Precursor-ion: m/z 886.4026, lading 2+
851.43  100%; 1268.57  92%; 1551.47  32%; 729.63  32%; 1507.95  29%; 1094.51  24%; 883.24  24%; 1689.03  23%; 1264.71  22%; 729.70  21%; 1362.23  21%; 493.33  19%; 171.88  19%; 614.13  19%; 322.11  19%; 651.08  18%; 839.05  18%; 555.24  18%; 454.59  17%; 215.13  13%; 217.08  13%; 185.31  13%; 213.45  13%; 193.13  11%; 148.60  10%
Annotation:
851.43	y7
1094.51	y9
1268.57	y11
217.08	b2
First choice: ESVSTSSDQPSYSLER
ID confidence: 0.90
Other contenders: none
Modifications: none; Molecular formula: C72H114N20O32; Calculated mass: 1770.7908 Da; Precursor mass error: -0.1 ppm; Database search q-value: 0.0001; Taxon: Mus musculus

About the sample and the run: The sample under study is from Mus musculus. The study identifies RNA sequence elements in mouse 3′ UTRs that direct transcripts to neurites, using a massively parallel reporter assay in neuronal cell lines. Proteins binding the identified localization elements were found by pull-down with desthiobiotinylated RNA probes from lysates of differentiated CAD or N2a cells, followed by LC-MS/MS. Recorded for this sample: material: RNA pull-down eluate from differentiated neuronal cell lysate; extract: desthiobiotinylated RNA affinity purification. Proteins were proteolysed with trypsin. Acquired on Q Exactive HF. Where isotope peaks gave a fragment's charge, it was converted to its singly charged m/z.